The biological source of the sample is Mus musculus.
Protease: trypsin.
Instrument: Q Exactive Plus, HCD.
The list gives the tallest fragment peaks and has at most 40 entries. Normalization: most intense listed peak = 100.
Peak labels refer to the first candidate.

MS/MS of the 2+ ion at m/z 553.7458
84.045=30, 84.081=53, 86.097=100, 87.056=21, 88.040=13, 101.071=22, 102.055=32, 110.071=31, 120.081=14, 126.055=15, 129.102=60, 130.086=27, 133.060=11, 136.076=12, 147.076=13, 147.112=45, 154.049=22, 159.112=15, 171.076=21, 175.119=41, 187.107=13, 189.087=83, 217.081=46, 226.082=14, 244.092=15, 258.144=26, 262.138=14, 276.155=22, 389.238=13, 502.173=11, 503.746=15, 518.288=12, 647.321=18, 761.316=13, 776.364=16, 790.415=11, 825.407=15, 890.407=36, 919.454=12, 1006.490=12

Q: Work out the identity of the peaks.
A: 147.112 [y1 +K] | 276.155 [y2 +E] | 389.238 [y3 +L] | 647.321 [y5 +EE] | 776.364 [y6 +E] | 890.407 [y7 +N] | 217.081 [b2 +SE] | 129.102 [y1-H2O] | 130.086 [y1-NH3] | 258.144 [y2-H2O] | 189.087 [a2] | 226.082 [int(EN-H2O)] | 244.092 [int(EN)] | 502.173 [int(ENEE)] | 84.045 [E-H2O immonium] | 84.081 [K-NH3 immonium] | 86.097 [L/I immonium] | 87.056 [N immonium] | 102.055 [E immonium]

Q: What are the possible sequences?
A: SENEEELEK - 0.99

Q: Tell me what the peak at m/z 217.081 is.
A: The peak at m/z 217.081 is the ion b2, which here means the first 2 residues (SE), charge 1+.